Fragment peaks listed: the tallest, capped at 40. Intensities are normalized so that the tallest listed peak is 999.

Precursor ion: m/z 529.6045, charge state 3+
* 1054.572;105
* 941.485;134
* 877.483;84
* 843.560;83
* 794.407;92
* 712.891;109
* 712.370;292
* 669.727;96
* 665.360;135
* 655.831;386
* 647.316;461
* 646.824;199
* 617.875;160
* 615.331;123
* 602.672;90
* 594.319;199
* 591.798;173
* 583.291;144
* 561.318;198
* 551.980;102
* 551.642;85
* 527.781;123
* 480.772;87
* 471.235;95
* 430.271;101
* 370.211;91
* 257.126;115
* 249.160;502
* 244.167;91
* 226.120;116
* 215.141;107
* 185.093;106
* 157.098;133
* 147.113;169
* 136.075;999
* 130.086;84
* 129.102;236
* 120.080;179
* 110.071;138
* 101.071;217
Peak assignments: 147.113 [y(1) +K], 471.235 [y(7)^2], 527.781 [y(8)^2 +I], 591.798 [y(9)^2 +Q], 655.831 [y(10)^2 +Q], 712.370 [y(11)^2 +L], 129.102 [y(1)-H2O], 130.086 [y(1)-NH3], 583.291 [y(9)-NH3^2], 646.824 [y(10)-H2O^2], 647.316 [y(10)-NH3^2], 249.160 [a(2)], 257.126 [int. QQ], 370.211 [int. LQQ], 101.071 [imm(Q)], 120.080 [imm(F)], 136.075 [imm(Y)]
ID: YLQQIFESQRM[Oxidation]K
Match probability: 0.99
Formula: C70H111N19O21S | From protein: SWI/SNF-related matrix-associated actin-dependent regulator of chromatin subfamily D member 1 (SMARCD1, Q96GM5) | Residues: 342-353 | Precursor neutral mass: 1585.792 Da | Residues the ladder does not order: F6-M11

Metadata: Sample source (organism): Homo sapiens. Enzyme: trypsin. Which fragmentation method? HCD.